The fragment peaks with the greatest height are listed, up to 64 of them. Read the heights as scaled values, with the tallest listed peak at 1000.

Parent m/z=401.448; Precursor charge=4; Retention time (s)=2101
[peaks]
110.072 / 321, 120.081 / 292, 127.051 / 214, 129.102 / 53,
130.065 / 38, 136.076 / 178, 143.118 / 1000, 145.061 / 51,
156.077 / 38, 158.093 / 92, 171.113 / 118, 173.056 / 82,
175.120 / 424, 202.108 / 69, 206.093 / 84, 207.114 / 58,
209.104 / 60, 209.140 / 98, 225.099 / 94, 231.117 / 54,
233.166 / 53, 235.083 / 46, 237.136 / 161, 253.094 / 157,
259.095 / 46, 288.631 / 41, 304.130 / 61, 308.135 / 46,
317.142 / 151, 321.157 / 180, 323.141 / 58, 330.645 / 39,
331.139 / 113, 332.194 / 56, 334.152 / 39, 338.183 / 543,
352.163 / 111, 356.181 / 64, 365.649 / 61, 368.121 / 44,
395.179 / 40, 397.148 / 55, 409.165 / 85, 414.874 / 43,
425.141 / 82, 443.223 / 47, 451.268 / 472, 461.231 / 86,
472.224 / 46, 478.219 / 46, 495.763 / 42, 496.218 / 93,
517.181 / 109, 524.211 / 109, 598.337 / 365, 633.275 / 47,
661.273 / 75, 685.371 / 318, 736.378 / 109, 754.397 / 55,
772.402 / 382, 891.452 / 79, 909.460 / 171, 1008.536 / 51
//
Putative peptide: GLGDN(deam)HVHSSFIYR (very strong)
Modifications: deamidation on N5; Elemental formula: C71H103N21O22; Explained intensity: 70%; Protein: Bone morphogenetic protein 5 (BMP5, P22003); Location: 28-41; Precursor neutral mass: 1601.763 Da; Order not shown by the fragments: G1-L2, G3-H6
Ions assigned: {"143.118": "a2", "338.183": "y2", "451.268": "y3", "175.120": "y1", "772.402": "y6", "598.337": "y4", "110.072": "immonium H", "685.371": "y5", "120.081": "immonium F", "321.157": "y2-NH3", "136.076": "immonium Y", "909.460": "y7", "237.136": "internal-HV", "253.094": "internal-N(deam)H", "171.113": "b2", "352.163": "internal-N(deam)HV", "209.140": "internal-HV-CO", "225.099": "internal-HS", "158.093": "y1-NH3", "173.056": "internal-GD", "425.141": "internal-GDN(deam)H", "891.452": "y7-H2O", "754.397": "y6-H2O", "145.061": "internal-GD-CO", "1008.536": "y8", "368.121": "internal-DN(deam)H", "495.763": "y8-H2O 2+"}

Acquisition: Taxonomy: Homo sapiens. Precursors were fragmented using HCD.